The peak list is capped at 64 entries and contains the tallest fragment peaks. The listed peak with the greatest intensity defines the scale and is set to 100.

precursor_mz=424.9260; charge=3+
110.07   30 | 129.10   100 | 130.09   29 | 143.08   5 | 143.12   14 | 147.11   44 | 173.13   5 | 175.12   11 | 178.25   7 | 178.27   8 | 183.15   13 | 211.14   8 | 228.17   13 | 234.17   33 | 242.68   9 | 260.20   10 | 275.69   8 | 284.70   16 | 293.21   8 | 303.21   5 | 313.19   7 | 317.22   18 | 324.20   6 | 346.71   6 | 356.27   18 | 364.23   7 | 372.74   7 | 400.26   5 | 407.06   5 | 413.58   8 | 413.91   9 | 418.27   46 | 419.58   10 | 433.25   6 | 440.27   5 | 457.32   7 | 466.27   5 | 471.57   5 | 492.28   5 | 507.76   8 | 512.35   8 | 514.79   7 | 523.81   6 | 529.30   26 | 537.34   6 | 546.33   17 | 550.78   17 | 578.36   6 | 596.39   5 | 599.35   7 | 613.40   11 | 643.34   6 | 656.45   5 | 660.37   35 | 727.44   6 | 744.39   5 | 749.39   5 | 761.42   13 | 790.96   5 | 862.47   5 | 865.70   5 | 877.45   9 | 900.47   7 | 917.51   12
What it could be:
- KVKGVTNQTGLK: 99%
Modifications: none | Molecular formula: C55H101N17O17 | Precursor mass error: +0.0 ppm | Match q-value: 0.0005 | From protein: Probable U3 small nucleolar RNA-associated protein 11 (UTP11, Q9Y3A2) | Residues: 178-189 | Species: Homo sapiens
Matched peaks: 147.11 (y1+ +K), 260.20 (y2+ +L), 317.22 (y3+ +G), 418.27 (y4+ +T), 546.33 (y5+ +Q), 660.37 (y6+ +N), 761.42 (y7+ +T), 917.51 (y9+ +GV), 228.17 (b2+ +KV), 356.27 (b3+ +K), 512.35 (b5+ +GV), 613.40 (b6+ +T), 364.23 (b7++ +N), 129.10 (y1-H2O+), 130.09 (y1-NH3+), 529.30 (y5-NH3+), 643.34 (y6-NH3+), 744.39 (y7-NH3+), 900.47 (y9-NH3+), 514.79 (y10-NH3++), 211.14 (b2-NH3+)

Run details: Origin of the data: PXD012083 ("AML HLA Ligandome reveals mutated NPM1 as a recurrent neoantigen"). Material from Homo sapiens was analysed. Recorded for this sample: clinical group: acute myeloid leukemia; extract: HLA-bound peptides (immunoprecipitation). No digest: the peptides were measured without adding a protease. Fragmented using HCD.